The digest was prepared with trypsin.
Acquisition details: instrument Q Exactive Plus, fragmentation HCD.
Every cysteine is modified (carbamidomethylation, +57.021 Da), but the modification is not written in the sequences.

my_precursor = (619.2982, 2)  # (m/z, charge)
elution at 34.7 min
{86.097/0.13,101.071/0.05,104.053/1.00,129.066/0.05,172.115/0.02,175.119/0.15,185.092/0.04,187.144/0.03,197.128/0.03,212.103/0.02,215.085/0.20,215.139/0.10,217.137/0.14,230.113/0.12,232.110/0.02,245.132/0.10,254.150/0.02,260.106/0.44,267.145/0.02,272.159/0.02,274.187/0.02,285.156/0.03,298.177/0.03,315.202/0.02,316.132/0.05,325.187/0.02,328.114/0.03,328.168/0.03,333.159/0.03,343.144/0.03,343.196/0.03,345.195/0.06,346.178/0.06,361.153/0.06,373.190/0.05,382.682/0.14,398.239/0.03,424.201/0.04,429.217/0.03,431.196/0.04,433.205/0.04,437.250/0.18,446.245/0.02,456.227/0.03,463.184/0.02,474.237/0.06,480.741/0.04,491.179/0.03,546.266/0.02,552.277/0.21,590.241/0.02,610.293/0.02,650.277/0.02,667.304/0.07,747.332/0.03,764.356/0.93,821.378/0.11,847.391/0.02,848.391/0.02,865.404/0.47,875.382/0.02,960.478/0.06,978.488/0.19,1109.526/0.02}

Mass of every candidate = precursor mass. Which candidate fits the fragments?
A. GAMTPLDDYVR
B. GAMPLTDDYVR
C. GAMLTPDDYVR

C, GAMLTPDDYVR.

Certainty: 0.99
Labelled peaks: imm(L/I) 86.097, a2 101.071, imm(M) 104.053, b2 129.066, y1 175.119, int. LT-CO 187.144, int. LT-H2O 197.128, int. LT 215.139, int. ML-CO 217.137, a3 232.110, int. ML 245.132, b3 260.106, y2 274.187, int. PDD 328.114, int. MLT-H2O 328.168, a4 345.195, int. MLT 346.178, b4 373.190, y6²⁺ 382.682, y7-H2O²⁺ 424.201, y7²⁺ 433.205, y3 437.250, a5 446.245, b5-H2O 456.227, b5 474.237, y8-H2O²⁺ 480.741, int. PDDY 491.179, y9-H2O²⁺ 546.266, y4 552.277, int. PDDYV 590.241, precursor-H2O²⁺ 610.293, y5-NH3 650.277, y5 667.304, y6-NH3 747.332, y6 764.356, y7-H2O 847.391, y7-H2O iso1 848.391, y7 865.404, y8-H2O 960.478, y8 978.488, y9 1109.526